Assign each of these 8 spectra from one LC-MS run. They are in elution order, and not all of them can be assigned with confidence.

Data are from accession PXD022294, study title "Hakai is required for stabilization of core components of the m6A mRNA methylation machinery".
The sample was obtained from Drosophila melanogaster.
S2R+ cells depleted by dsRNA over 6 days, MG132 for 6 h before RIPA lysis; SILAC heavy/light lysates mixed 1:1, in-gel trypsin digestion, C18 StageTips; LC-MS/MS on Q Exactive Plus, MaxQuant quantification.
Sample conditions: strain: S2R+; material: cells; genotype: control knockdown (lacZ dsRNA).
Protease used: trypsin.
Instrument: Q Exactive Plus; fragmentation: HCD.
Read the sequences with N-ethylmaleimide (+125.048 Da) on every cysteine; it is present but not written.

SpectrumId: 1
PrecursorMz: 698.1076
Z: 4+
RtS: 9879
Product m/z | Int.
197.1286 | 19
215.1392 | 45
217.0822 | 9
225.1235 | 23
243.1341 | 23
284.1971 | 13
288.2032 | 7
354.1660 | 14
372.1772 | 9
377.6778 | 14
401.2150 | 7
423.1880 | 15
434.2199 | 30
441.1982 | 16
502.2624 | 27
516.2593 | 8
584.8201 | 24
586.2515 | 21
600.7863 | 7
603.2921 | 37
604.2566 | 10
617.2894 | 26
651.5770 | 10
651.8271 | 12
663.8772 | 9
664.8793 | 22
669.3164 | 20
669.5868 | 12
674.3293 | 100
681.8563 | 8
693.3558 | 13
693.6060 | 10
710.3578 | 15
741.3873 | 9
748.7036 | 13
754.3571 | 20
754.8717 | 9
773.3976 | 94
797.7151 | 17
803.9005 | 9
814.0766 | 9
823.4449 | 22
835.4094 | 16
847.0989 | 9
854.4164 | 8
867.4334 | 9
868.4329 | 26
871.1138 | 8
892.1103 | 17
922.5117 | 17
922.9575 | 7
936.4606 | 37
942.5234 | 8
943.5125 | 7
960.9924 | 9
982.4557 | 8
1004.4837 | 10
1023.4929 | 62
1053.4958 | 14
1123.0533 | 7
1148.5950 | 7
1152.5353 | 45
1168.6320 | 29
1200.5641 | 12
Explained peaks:
401.2150  y3
502.2624  y4
617.2894  y5
377.6778  y6(2+)
867.4334  y7
434.2199  y7(2+)
982.4557  y8
1053.4958  y9
1200.5641  y10
600.7863  y10(2+)
669.3164  y11(2+)
803.9005  y14(2+)
922.9575  y16(2+)
1004.4837  y17(2+)
748.7036  y19(3+)
797.7151  y20(3+)
835.4094  y21(3+)
868.4329  y22(3+)
651.5770  y22(4+)
892.1103  y23(3+)
284.1971  b3
943.5125  b8
960.9924  b17(2+)
693.3558  precursor-NH3(4+)
651.8271  y22(4+)+i
693.6060  precursor-NH3(4+)+i
Best candidate: IAVLM(ox)HVYHTVAVHFADLHDTPER with an M+2 precursor
Assignment confidence: probable
Formula: C126H191N35O35S | Bond coverage: 17 of 23 | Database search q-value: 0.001 | Protein's organism: Drosophila melanogaster | Precursor neutral mass: 2788.401 Da (M+2 peak)

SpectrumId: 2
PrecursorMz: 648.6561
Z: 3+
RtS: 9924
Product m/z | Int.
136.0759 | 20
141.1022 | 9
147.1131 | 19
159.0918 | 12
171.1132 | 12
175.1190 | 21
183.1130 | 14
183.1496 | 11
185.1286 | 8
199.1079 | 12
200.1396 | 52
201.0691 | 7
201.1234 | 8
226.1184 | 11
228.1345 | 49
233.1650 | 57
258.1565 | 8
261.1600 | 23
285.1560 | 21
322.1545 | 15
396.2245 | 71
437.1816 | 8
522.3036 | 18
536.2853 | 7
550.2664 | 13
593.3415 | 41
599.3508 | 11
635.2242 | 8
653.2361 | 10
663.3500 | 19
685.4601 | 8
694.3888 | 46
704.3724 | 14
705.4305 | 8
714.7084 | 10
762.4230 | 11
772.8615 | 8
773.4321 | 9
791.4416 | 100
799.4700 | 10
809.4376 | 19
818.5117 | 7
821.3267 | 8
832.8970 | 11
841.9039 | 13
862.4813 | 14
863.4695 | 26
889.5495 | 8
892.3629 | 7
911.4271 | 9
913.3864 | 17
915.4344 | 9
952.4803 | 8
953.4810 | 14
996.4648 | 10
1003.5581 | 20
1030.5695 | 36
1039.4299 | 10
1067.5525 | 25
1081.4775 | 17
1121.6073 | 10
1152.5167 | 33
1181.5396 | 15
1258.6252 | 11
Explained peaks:
175.1190  y1
522.3036  y4
593.3415  y5
694.3888  y6
791.4416  y7
396.2245  y7(2+)
862.4813  y8
1030.5695  y10
1258.6252  y11
841.9039  y15(2+)
915.4344  y16(2+)
261.1600  b2
913.3864  b7
1081.4775  b9
1152.5167  b10
773.4321  y7-H2O
832.8970  y15-H2O(2+)
233.1650  a2
171.1132  int(PT-CO)
199.1079  int(PT)
Best candidate: LFETGHCPAAPTASFLR with an M+1 precursor
Assignment confidence: secure
Formula: C88H131N23O25S | Bond coverage: 10 of 16 | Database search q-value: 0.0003 | Precursor neutral mass: 1942.946 Da (M+1 peak)

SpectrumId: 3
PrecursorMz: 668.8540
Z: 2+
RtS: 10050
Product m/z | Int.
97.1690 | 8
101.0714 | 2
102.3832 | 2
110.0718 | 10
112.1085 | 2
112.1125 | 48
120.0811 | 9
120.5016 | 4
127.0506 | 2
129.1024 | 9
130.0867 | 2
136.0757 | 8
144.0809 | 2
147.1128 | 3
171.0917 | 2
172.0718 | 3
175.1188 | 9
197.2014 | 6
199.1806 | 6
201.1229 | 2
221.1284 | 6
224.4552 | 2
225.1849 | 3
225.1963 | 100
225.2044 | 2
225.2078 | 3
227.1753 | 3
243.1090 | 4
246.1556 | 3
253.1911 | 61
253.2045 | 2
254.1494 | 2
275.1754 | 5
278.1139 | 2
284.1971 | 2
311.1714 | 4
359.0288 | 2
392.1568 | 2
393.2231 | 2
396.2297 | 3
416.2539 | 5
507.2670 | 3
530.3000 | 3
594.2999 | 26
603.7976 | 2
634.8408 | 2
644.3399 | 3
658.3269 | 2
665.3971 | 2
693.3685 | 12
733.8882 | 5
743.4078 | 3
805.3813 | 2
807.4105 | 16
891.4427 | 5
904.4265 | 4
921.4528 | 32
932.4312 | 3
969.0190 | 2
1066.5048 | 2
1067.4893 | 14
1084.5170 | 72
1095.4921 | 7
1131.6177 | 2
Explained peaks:
175.1188  y1
246.1556  y2
393.2231  y3
507.2670  y4
594.2999  y5
693.3685  y6
807.4105  y7
921.4528  y8
1084.5170  y9
253.1911  b2
416.2539  b3
530.3000  b4
644.3399  b5
743.4078  b6
904.4265  y8-NH3
1066.5048  y9-H2O
1067.4893  y9-NH3
112.1125  a1
225.1963  a2
278.1139  int(YN)
392.1568  int(YNN)
120.0811  immonium F
136.0757  immonium Y
Best candidate: (+26)-LLYNNVSNFAR
Assignment confidence: favoured
Precursor neutral mass: 1335.693 Da

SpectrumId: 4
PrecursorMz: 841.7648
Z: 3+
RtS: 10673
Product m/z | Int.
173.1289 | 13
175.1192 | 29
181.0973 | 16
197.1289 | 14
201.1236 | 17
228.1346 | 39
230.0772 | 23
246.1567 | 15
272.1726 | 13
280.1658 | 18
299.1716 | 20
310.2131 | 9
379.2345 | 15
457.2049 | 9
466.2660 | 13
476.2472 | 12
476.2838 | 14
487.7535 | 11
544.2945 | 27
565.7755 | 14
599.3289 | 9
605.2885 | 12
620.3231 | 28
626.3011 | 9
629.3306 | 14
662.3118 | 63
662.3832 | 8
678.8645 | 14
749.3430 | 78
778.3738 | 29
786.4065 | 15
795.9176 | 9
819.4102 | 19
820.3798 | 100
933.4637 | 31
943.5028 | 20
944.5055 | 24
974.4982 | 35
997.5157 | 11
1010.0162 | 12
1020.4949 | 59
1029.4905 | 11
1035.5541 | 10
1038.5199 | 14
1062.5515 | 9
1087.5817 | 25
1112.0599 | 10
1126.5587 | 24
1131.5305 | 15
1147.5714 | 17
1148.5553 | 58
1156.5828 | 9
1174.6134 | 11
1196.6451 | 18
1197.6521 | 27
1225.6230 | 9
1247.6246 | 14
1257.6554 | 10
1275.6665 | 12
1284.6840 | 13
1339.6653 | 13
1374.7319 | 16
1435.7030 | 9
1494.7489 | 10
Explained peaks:
175.1192  y1
246.1567  y2
476.2472  y4
605.2885  y5
662.3118  y6
749.3430  y7
820.3798  y8
933.4637  y9
1020.4949  y10
1148.5553  y11
1247.6246  y12
1435.7030  y14
778.3738  b8
974.4982  b10
487.7535  b10(2+)
1087.5817  b11
544.2945  b11(2+)
1174.6134  b12
1275.6665  b13
1374.7319  b14
1131.5305  y11-NH3
565.7755  y11-H2O(2+)
1257.6554  b13-H2O
629.3306  b13-H2O(2+)
678.8645  b14-H2O(2+)
786.4065  b16-H2O(2+)
173.1289  int(IS-CO)
197.1289  int(PV)
201.1236  int(IS)
228.1346  int(VQ)
310.2131  int(LPV)
Best candidate: KSGSGTM(ox)LPVISTVQSLASGETEAR with an M+1 precursor
Assignment confidence: secure
Formula: C104H180N30O40S | Bond coverage: 15 of 24 | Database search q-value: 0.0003 | Protein's organism: Drosophila melanogaster | Precursor neutral mass: 2522.273 Da (M+1 peak)

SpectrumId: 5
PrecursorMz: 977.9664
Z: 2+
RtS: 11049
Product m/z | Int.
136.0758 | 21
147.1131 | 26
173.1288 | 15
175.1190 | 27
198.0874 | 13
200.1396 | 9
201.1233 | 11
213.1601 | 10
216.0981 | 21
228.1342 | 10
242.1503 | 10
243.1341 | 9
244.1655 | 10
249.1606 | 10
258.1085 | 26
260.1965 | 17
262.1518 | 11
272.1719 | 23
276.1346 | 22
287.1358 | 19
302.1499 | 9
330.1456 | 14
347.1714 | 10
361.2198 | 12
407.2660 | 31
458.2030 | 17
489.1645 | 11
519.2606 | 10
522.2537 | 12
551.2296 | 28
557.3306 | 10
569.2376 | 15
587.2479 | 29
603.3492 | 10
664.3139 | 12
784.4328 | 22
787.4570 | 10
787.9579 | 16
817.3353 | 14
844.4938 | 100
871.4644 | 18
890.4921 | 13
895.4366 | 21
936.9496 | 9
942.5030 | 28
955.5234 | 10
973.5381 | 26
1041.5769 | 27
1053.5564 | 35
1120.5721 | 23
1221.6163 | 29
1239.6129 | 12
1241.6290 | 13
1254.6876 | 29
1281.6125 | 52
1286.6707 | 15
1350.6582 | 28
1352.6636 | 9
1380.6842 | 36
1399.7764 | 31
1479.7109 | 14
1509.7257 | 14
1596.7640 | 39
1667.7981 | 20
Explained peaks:
147.1131  y1
260.1965  y2
407.2660  y3
844.4938  y8
973.5381  y9
1120.5721  y10
1221.6163  y11
1350.6582  y12
1479.7109  y13
347.1714  b3
955.5234  y9-H2O
1286.6707  y12-CH4SO
330.1456  b3-NH3
458.2030  b4-NH3
587.2479  b5-NH3
817.3353  b7-NH3
Best candidate: QAFQEETM(ox)EPGPSVFLK with an M+1 precursor
Assignment confidence: secure
Formula: C87H132N20O29S | Bond coverage: 10 of 16 | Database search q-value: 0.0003 | Precursor neutral mass: 1953.918 Da (M+1 peak)

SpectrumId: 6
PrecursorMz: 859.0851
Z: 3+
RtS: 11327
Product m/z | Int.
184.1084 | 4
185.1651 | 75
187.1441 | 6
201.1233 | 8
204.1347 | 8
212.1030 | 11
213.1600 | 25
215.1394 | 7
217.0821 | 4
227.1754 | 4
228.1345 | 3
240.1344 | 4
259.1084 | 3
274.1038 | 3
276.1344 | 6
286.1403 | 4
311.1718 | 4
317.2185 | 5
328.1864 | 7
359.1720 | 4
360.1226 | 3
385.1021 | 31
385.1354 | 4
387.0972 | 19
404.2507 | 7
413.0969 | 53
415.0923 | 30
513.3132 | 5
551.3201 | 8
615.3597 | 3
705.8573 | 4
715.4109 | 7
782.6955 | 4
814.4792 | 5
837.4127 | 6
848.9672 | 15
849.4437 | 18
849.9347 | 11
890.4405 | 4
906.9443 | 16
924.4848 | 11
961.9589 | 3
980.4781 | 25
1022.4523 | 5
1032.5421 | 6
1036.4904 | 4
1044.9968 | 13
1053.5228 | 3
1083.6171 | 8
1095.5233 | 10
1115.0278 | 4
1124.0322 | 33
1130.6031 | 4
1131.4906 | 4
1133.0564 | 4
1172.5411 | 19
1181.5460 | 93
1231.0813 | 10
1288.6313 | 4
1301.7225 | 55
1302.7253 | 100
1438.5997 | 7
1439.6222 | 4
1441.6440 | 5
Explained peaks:
204.1347  y2
317.2185  y3
404.2507  y4
551.3201  y5
924.4848  y8
1053.5228  y9
705.8573  y12(2+)
906.9443  y16(2+)
980.4781  y17(2+)
1044.9968  y18(2+)
1095.5233  y19(2+)
1124.0322  y20(2+)
1181.5460  y21(2+)
1231.0813  y22(2+)
213.1600  b2
328.1864  b3
1036.4904  y9-NH3
1115.0278  y20-H2O(2+)
1172.5411  y21-H2O(2+)
185.1651  a2
201.1233  int(SL)
274.1038  int(DGT)
Best candidate: LVDGTEFDSSLSRNEPFEFSLGK with an M+1 precursor
Assignment confidence: secure
Formula: C114H172N28O40 | Bond coverage: 14 of 22 | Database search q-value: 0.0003 | Protein's organism: Drosophila melanogaster | Precursor neutral mass: 2574.233 Da (M+1 peak)

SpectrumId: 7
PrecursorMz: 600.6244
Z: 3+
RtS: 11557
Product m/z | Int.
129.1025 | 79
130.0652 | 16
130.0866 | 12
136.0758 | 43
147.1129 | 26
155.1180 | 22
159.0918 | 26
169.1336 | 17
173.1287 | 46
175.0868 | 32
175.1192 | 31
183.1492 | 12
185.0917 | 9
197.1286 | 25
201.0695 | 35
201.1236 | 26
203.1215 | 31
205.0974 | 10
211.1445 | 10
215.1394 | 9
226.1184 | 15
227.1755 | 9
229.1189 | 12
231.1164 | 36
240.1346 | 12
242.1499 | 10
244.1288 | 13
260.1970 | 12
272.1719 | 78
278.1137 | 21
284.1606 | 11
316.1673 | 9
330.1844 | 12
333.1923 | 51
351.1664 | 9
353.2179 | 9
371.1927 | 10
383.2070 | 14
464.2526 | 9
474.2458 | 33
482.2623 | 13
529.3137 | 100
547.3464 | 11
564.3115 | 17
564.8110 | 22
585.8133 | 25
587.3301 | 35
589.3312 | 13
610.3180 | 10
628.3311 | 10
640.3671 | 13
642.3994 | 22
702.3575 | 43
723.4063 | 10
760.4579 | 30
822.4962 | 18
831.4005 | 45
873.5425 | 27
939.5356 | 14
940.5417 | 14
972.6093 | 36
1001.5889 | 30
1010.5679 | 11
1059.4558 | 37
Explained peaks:
175.1192  y1
272.1719  y2
474.2458  y3
587.3301  y4
702.3575  y5
831.4005  y6
1059.4558  y7
628.3311  b5
240.1346  b2-H2O
353.2179  b3-H2O
482.2623  b4-H2O
610.3180  b5-H2O
723.4063  b6-H2O
371.1927  int(LEQ)
159.0918  immonium W
Best candidate: EKLEQLCEDLW(ox)PR
Assignment confidence: favoured
Precursor neutral mass: 1798.851 Da

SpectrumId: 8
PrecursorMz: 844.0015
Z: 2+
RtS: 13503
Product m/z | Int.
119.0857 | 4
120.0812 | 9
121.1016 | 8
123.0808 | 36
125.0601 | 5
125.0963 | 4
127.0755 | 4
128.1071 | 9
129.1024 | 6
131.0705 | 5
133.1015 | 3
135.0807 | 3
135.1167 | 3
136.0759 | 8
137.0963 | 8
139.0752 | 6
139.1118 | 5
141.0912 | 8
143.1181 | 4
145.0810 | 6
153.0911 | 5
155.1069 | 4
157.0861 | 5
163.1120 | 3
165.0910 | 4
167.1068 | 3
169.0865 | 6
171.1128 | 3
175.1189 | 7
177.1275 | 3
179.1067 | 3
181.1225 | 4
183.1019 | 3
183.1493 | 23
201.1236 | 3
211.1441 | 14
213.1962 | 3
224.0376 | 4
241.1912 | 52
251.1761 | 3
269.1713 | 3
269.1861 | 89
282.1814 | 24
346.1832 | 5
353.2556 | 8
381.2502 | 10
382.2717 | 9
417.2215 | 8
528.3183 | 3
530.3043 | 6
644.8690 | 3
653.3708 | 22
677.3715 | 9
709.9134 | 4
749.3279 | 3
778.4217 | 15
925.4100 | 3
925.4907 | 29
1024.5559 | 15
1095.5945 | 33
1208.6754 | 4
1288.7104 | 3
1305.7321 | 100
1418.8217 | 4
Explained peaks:
175.1189  y1
346.1832  y3
417.2215  y4
530.3043  y5
677.3715  y6
778.4217  y7
925.4907  y8
1024.5559  y9
1095.5945  y10
1208.6754  y11
1305.7321  y12
653.3708  y12(2+)
1418.8217  y13
709.9134  y13(2+)
269.1861  b2
382.2717  b3
1288.7104  y12-NH3
251.1761  b2-H2O
128.1071  a1
241.1912  a2
143.1181  int(AV-CO)
171.1128  int(AV)
183.1493  int(IP-CO)
211.1441  int(IP)
282.1814  int(PIA)
381.2502  int(PIAV)
528.3183  int(PIAVF)
120.0812  immonium F
Best candidate: (ac)-LLIPIAVFTFLAGNR
Assignment confidence: favoured
Precursor neutral mass: 1685.988 Da